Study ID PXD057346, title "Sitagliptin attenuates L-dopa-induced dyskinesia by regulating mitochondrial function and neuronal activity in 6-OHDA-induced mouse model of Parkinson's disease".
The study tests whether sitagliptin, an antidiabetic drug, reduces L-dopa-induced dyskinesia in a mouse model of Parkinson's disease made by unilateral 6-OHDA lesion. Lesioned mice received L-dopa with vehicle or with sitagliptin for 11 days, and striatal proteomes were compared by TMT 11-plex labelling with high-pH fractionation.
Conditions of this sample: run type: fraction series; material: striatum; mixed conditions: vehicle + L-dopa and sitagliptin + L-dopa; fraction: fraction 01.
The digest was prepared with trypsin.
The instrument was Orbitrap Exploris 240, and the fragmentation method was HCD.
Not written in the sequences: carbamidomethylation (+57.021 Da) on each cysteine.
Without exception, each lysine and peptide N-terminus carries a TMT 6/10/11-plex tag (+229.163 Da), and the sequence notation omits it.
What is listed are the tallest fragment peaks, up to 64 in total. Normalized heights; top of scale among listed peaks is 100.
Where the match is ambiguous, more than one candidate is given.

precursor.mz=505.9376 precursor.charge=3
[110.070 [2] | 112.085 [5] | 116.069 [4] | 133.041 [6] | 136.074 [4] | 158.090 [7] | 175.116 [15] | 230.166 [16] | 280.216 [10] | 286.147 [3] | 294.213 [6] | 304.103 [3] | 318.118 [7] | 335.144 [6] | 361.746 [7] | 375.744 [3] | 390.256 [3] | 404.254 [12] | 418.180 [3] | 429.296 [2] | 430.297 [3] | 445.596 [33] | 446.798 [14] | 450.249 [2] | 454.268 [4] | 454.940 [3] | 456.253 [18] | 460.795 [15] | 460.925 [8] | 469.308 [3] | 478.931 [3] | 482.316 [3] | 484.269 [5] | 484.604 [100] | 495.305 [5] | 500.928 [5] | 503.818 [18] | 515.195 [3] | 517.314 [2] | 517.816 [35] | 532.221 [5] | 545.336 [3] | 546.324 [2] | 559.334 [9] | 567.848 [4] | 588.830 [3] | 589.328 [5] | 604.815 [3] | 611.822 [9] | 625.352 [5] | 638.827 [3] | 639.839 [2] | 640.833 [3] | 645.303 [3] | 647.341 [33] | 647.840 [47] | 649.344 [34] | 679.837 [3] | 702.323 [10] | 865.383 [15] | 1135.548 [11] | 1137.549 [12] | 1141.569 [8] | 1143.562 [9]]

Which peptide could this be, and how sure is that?
KYGLNM[+15.9949]CR
Conf.: near certain
Close rivals: none

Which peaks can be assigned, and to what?
- y1, 175.12
- y2, 335.14
- b1++, 294.21
- b2++, 375.74
- b3++, 404.25
- b4++, 460.80
- b5++, 517.82
- y1-NH3, 158.09
- y2-NH3, 318.12
- y3-CH4SO, 418.18
- y4-CH4SO, 532.22
- y5-CH4SO, 645.30
- y6-CH4SO, 702.32
- y7-CH4SO, 865.38
- parent-CH4SO+++, 484.60
- imm(R-NH3), 112.09
- imm(C(cam)), 133.04
- imm(Y), 136.07
- intact tag, 230.17

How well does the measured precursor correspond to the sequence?
Compared with the calculated m/z (505.9441), the error amounts to -12.8 ppm.